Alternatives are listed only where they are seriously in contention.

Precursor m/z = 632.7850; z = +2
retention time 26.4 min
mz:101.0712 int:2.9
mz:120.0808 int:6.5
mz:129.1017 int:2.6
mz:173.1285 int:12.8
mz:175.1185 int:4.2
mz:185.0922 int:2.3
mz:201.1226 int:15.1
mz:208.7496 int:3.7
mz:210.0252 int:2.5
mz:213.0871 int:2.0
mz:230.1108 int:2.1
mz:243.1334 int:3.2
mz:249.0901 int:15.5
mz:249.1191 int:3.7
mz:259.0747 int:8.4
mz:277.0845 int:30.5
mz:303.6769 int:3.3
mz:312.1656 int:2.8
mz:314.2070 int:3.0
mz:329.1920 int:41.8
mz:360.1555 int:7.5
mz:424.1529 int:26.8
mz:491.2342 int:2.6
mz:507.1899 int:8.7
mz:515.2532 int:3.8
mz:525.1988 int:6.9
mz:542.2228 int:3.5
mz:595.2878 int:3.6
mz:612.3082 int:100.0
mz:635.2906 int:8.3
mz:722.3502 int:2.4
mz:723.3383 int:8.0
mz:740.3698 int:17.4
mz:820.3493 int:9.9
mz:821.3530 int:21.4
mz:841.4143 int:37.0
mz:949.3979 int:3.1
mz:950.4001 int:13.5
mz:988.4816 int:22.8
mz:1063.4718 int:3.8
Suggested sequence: M(ox)EFTQPGEPGR [confident, 99%]
Mods: oxidation on M1
Formula: C53H81N15O19S
Calculated mass: 1263.5554 Da
Mass error: +0.0 ppm
Explained intensity: 75%
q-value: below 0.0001
Neutral mass: 1263.555 Da
Stretches of unproven order: M1-E2, G7-E8, P9-G10
Fragment matches:
| m/z | ion |
|---|---|
| 101.0712 | Q immonium |
| 120.0808 | F immonium |
| 175.1185 | y1 |
| 213.0871 | b2-CH4SO |
| 230.1108 | int(TQ) |
| 249.0901 | a2 |
| 259.0747 | b2-H2O |
| 277.0845 | b2 |
| 312.1656 | y3-NH3 |
| 329.1920 | y3 |
| 360.1555 | b3-CH4SO |
| 424.1529 | b3 |
| 507.1899 | b4-H2O |
| 515.2532 | y5 |
| 525.1988 | b4 |
| 595.2878 | y6-NH3 |
| 612.3082 | y6 |
| 722.3502 | y7-H2O |
| 723.3383 | y7-NH3 |
| 740.3698 | y7 |
| 841.4143 | y8 |
| 988.4816 | y9 |

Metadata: This one is from Burkholderia sp. H5.7(2011). Sample conditions: strain: SRS-46; genome: SAMN08567954; material: cells; treatment: untreated (no uranium); dose: 0 µM uranium; time: 1 day; medium: 4 M medium with 0.04% yeast extract. The sample was digested using trypsin. The measurements were made on Q Exactive.